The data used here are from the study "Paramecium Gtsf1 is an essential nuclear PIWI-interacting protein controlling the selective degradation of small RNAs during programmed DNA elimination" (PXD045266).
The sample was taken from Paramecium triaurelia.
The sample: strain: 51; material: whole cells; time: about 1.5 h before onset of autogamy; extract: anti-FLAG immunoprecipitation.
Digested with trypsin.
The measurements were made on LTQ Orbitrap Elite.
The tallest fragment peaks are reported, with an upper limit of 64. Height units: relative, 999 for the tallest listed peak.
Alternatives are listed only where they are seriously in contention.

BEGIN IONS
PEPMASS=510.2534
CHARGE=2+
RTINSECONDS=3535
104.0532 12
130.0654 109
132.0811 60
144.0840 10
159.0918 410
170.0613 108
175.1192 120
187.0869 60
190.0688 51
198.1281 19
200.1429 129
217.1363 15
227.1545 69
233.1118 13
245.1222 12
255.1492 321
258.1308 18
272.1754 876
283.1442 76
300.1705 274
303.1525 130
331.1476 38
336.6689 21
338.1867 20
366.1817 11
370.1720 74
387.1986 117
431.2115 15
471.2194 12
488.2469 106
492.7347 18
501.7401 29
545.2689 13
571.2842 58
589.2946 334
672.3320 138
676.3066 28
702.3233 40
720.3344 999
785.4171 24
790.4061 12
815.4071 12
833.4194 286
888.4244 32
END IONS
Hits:
1) WLMTTPDR (prob. 99%)
Modified residues: none | Share of listed intensity explained: 71% | Bonds covered: 6 of 7 | Order taken from the database: P6-D7
Assigned peaks:
mz,ion
175.1192,y1
387.1986,y3
488.2469,y4
589.2946,y5
720.3344,y6
833.4194,y7
300.1705,b2
431.2115,b3
370.1720,y3-NH3
471.2194,y4-NH3
571.2842,y5-H2O
702.3233,y6-H2O
815.4071,y7-H2O
272.1754,a2
501.7401,prec-NH3++
104.0532,immonium M
159.0918,immonium W